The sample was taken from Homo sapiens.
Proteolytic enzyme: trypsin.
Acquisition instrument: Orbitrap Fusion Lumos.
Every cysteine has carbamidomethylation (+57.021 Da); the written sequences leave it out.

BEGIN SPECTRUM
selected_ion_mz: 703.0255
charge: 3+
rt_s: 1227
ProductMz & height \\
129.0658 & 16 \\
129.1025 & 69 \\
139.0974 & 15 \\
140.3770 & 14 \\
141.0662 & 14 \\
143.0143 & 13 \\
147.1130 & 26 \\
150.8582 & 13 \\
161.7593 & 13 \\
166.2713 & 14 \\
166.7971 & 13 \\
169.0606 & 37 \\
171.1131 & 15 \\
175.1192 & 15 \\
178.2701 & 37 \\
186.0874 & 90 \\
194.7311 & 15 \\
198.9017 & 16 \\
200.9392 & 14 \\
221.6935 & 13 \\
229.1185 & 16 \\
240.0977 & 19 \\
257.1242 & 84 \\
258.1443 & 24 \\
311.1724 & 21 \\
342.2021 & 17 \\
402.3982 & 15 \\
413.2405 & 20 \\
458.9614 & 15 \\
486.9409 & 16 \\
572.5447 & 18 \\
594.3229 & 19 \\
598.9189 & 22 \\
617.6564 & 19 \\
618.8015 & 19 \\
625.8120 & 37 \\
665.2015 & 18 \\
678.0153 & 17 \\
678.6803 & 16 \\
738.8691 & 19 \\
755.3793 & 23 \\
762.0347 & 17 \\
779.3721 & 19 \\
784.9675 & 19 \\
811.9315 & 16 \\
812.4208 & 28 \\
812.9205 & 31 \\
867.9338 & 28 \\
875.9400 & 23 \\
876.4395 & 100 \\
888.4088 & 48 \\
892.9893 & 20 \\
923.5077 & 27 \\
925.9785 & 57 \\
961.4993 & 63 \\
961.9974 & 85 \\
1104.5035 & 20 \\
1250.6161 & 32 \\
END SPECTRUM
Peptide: GQAVELMKPHKPDREDEK (confidence 0.90)
PTMs: none
Monoisotopic mass: 2106.0528 Da
Explained intensity: 58%
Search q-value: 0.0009
Protein: Protein phosphatase 1E (PPM1E, Q8WY54)
Protein's organism: Homo sapiens
Stretches of unproven order: G1-Q2, M7-K8, P9-K11, P12-E17
Fragment annotation: 147.11 is y(1)+; 888.41 is y(7)+; 1250.62 is y(10)+; 625.81 is y(10)++; 755.38 is y(12)++; 811.93 is y(13)++; 876.44 is y(14)++; 925.98 is y(15)++; 617.66 is y(15)+++; 961.50 is y(16)++; 186.09 is b(2)+; 257.12 is b(3)+; 129.10 is y(1)-H2O+; 258.14 is y(2)-H2O+; 867.93 is y(14)-NH3++; 169.06 is b(2)-NH3+; 240.10 is b(3)-NH3+; 171.11 is int. AV; 229.12 is int. VE; 342.20 is int. VEL; 413.24 is int. AVEL; 962.00 is y(16)++ M+1